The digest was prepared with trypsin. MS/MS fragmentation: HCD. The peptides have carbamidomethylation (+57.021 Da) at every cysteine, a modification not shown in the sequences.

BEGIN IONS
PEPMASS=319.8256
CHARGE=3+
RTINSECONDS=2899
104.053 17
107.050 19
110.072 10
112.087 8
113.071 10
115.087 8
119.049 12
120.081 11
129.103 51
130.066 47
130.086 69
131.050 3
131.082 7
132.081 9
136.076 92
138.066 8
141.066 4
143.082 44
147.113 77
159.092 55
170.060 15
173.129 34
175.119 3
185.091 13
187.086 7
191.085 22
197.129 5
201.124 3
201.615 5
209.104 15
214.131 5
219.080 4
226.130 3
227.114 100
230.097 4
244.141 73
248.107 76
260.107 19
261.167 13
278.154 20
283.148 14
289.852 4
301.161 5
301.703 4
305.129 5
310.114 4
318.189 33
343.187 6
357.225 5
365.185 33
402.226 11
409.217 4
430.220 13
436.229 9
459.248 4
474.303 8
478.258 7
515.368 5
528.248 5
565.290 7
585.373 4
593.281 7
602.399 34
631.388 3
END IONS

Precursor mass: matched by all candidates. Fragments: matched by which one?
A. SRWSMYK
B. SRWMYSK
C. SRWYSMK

C
Matched b and y ions by option: 4 for A, 4 for B and 7 for C.

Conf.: 0.98
Ions assigned:
y1	147.113
y2	278.154
y3	365.185
y4	528.248
b2	244.141
b3	430.220
b4	593.281
y1-H2O	129.103
y1-NH3	130.086
b2-H2O	226.130
b2-NH3	227.114
a3	402.226
a4	565.290
internal SM-CO	191.085
internal SM	219.080
internal RW	343.187
immonium M	104.053
immonium R-NH3	112.087
immonium Y	136.076
immonium W	159.092